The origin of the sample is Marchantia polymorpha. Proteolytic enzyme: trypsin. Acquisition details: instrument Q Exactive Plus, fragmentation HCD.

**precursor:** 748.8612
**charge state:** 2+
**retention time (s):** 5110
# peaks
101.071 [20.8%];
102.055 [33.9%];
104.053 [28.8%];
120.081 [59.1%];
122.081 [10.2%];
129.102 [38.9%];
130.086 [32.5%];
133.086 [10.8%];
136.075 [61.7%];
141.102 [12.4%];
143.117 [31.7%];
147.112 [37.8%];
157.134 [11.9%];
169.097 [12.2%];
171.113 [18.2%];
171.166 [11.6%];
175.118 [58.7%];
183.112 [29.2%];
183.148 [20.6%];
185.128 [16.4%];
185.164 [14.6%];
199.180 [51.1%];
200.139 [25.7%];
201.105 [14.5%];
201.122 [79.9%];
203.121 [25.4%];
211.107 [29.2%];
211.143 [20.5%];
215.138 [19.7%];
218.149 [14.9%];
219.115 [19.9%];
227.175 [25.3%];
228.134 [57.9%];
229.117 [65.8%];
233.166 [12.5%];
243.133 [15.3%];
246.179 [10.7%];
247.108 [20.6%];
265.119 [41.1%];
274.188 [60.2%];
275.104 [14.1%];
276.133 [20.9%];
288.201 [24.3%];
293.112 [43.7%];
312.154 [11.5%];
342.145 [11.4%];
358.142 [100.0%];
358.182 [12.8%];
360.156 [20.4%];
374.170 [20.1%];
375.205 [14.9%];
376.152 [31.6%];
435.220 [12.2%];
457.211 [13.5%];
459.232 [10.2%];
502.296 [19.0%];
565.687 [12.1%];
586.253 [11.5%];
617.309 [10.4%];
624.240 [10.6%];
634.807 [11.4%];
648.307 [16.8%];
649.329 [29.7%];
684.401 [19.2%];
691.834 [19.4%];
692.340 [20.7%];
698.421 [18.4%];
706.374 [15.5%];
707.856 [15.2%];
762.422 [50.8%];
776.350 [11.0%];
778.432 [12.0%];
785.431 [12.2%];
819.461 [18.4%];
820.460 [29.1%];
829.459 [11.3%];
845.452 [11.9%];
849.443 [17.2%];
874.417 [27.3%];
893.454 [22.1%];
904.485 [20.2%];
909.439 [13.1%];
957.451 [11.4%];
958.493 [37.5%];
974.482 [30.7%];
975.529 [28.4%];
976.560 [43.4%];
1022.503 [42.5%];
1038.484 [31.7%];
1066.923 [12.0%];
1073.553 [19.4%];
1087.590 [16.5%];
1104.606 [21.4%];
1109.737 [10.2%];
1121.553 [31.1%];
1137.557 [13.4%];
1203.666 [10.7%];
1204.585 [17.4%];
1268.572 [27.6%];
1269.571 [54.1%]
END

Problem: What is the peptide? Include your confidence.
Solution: EVM(ox)VEMIM(ox)DVLR, 0.98

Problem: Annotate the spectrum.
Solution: y1 at 175.118, y2 at 288.201, y4 at 502.296, y5 at 649.329, y6 at 762.422, y7 at 893.454, y8 at 1022.503, y9 at 1121.553, y10++ at 634.807, b2 at 229.117, b3 at 376.152, y6-CH4SO at 698.421, y7-CH4SO at 829.459, y8-CH4SO at 958.493, b2-H2O at 211.107, b3-CH4SO at 312.154, b3-H2O at 358.142, b4-H2O at 457.211, b5-H2O at 586.253, a1 at 102.055, a2 at 201.122, VEM-H2O internal at 342.145, VEM internal at 360.156, EMI internal at 374.170, immonium M at 104.053